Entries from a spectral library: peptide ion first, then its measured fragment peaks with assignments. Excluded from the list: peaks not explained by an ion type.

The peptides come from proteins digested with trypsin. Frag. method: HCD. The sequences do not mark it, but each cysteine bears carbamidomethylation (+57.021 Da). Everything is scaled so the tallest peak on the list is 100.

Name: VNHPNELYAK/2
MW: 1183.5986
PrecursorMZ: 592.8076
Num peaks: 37
147.113 27 y1
197.092 7 b2-NH3
200.140 7 y2-H2O
212.103 9 PN internal
214.118 3 b2
218.150 24 y2
235.119 2 HP internal
252.109 15 NH internal
323.181 2 a3
333.166 14 b3-H2O
334.149 12 b3-NH3
341.146 24 PNE internal
351.178 42 b3
357.177 3 NEL internal
381.213 16 y3
417.721 3 y7 2+
418.223 3 y7 2+ isotope
454.231 17 PNEL internal
477.247 8 y8-H2O 2+
486.251 27 y8 2+
494.298 9 y4
534.757 4 y9-NH3 2+
543.274 9 y9 2+
584.295 14 precursor-NH3 2+
617.295 9 PNELY internal
623.344 3 y5
674.296 7 b6-NH3
688.330 7 PNELYA internal
691.314 16 b6
737.381 7 y6
787.373 6 b7-NH3
804.401 20 b7
834.435 100 y7
950.435 7 b8-NH3
953.484 7 y8-H2O
967.465 8 b8
971.494 7 y8
Assignment confidence: very high

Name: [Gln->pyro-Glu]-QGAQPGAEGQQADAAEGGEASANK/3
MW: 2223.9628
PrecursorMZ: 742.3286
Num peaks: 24
147.113 8 y1
212.102 17 a3
226.117 14 PGA internal
240.097 51 b3
257.124 100 GAQ internal
258.107 9 GAE internal
261.155 22 y2
297.117 8 EGQ-H2O internal
315.131 9 EGQ internal
340.162 18 a4
355.161 21 PGAE internal
368.156 94 b4
419.224 11 y4
490.261 10 y5
522.234 18 b6
540.241 13 PGAEGQ internal
676.331 12 y7
733.344 85 y8
844.384 13 y9-H2O
862.397 61 y9
929.416 38 y20 2+
933.423 34 y10
1004.471 47 y11
1119.483 17 y12
Assignment confidence: very high